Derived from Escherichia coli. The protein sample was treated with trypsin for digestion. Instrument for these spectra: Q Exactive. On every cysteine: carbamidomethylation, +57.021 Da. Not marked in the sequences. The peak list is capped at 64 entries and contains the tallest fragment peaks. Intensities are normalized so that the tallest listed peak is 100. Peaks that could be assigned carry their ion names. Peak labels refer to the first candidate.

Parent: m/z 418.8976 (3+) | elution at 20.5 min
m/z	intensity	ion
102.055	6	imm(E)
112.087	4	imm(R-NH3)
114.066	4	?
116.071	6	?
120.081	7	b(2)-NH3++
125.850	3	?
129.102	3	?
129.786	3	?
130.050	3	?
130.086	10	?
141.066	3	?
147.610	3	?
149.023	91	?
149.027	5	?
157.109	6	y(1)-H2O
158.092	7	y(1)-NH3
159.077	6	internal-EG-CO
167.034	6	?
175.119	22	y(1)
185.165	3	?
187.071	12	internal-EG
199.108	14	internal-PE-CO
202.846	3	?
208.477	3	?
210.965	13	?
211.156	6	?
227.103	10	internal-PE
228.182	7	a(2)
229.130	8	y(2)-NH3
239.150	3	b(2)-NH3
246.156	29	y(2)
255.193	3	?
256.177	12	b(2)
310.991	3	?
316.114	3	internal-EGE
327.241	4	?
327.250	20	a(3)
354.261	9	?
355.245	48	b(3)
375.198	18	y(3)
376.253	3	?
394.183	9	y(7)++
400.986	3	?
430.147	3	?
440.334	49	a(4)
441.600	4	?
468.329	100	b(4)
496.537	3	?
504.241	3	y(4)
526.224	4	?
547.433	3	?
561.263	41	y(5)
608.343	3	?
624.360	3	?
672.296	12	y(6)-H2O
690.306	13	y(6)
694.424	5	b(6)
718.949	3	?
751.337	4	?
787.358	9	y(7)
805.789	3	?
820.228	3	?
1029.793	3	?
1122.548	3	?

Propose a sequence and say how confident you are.
#1 RVVLPEGEEAR: almost certain, 99%

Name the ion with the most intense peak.
Ion: b(4). m/z: 468.329. Corresponds to the first 4 residues (RVVL), charge 1+.

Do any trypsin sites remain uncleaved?
The sequence shows 1: after R1.

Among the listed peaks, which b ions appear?
b2, b3, b4 and b6.